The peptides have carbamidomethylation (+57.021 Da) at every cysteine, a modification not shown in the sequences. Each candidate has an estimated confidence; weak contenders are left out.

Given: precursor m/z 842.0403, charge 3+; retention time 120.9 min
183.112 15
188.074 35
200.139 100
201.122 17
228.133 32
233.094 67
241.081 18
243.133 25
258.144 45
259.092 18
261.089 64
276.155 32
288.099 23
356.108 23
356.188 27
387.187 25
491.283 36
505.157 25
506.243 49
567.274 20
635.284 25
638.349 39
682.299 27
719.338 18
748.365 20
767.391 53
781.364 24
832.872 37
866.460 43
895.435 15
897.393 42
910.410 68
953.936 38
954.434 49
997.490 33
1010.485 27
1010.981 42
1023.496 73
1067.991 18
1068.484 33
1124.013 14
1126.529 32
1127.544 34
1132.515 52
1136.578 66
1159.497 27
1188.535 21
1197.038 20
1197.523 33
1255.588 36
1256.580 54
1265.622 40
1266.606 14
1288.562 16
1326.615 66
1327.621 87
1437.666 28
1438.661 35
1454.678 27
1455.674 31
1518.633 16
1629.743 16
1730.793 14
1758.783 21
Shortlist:
1) MEEDLLEGYDRDYFLETEEK - 99%
PTMs: none
Elemental formula: C110H162N24O42S
Precursor mass error: -0.3 ppm
Intensity explained: 33%
Bond coverage: 12 of 19
Protein match: Transmembrane protein 143 (MEDL_32206, A0A8S3SL11)
Order not fixed by the main ion series: G8-Y13, T17-E18, E19-K20
Peak assignments: 233.094: a2 | 261.089: b2 | 1132.515: y18^2 | 506.243: y4 | 954.434: y15^2 13C | 258.144: y2-18 | 1010.981: y16^2 13C | 897.393: y14^2 | 953.936: y15^2 | 832.872: y13^2 | 1068.484: y17^2 13C | 276.155: y2 | 1010.485: y16^2 | 635.284: y5 | 387.187: y3-18 | 505.157: b4 | 1197.038: y19^2 | 748.365: y6 | 1067.991: y17^2 | 895.435: y7

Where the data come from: Origin (species): Mytilus edulis. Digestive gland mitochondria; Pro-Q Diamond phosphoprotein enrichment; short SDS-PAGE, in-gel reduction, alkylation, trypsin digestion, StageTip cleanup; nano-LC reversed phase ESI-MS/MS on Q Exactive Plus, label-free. Recorded for this sample: material: digestive gland mitochondria; extract: phosphoprotein enrichment; treatment: hypoxia-reoxygenation (10 min anoxia, 15 min reoxygenation). The proteins underwent trypsin digestion.